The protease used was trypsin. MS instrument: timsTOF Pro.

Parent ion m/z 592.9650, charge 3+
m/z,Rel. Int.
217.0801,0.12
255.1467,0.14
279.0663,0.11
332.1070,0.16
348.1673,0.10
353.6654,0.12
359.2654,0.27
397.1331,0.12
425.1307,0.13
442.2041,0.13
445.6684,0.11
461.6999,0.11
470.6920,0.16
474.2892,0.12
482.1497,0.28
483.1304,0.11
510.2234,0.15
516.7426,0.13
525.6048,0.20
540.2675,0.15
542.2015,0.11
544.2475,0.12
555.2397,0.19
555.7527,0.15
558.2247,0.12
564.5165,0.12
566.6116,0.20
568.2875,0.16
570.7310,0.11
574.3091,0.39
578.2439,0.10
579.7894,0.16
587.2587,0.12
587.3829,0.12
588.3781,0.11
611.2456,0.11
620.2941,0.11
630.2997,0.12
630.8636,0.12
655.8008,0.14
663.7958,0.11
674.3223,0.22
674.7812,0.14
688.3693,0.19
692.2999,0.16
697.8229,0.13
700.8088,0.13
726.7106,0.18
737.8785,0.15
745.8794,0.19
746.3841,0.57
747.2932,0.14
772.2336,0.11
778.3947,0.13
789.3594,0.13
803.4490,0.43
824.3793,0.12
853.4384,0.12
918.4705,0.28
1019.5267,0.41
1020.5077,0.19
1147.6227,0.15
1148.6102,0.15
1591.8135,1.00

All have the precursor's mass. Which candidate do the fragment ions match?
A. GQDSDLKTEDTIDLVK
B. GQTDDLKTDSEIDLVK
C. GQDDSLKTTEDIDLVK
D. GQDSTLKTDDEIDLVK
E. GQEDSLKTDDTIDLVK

GQTDDLKTDSEIDLVK, candidate B. Totals of matched b and y ions: 5 for A, 12 for B, 4 for C, 4 for D and 10 for E.

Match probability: 99%
Peaks accounted for:
int TDD: 332.1070
y3: 359.2654
y4: 474.2892
y10++: 574.3091
b11-NH3++: 587.2587
y5: 587.3829
y11++: 630.8636
y12++: 688.3693
b13-H2O++: 700.8088
y13++: 745.8794
y7: 803.4490
y8: 918.4705
y9: 1019.5267
y10: 1147.6227
y14: 1591.8135